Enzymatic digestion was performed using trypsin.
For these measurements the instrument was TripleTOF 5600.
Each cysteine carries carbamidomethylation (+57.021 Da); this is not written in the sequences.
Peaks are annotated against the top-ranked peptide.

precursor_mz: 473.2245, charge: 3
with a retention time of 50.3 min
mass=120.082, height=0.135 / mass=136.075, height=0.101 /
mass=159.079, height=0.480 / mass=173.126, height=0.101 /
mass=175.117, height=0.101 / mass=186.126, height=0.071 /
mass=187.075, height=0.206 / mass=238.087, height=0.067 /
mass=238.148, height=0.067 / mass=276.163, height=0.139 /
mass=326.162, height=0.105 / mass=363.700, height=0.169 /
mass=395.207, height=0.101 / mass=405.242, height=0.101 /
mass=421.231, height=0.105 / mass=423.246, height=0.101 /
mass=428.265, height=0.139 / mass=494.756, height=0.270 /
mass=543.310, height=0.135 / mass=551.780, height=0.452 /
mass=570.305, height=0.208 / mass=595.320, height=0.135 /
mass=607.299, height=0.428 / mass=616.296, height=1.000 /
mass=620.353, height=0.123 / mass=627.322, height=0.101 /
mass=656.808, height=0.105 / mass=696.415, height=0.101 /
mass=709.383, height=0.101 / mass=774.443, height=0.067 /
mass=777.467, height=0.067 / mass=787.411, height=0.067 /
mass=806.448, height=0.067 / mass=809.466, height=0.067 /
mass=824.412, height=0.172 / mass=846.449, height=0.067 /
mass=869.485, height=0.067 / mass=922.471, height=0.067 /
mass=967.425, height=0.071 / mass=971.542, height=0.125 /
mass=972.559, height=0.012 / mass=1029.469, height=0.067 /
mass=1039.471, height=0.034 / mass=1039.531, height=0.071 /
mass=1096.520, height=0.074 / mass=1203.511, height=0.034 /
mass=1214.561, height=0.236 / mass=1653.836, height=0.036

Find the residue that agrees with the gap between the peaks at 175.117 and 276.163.
The residue mass of threonine (T) is 101.048, which matches the gap of 101.046.

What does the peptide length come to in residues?
Its length is 11 residues.

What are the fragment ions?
{"175.117": "y1 +R", "276.163": "y2 +T", "570.305": "y4 +FF", "363.700": "y5²⁺ +R", "494.756": "y7²⁺ +FD", "551.780": "y8²⁺ +N", "616.296": "y9²⁺ +E", "187.075": "b2 +DA", "709.383": "y5-NH3", "824.412": "y6-NH3", "1214.561": "y9-NH3", "607.299": "y9-H2O²⁺", "159.079": "a2", "120.082": "imm F"}

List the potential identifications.
DAENFDRFFTR
Reliability: highly likely

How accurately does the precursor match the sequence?
Error in ppm: +6.7 (calculated m/z 473.2214).

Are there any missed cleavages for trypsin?
Cleavage was missed after R7, for a total of 1.

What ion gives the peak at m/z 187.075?
The m/z 187.075 peak is b2, meaning the first 2 residues (DA), charge 1+.

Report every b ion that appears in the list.
b2.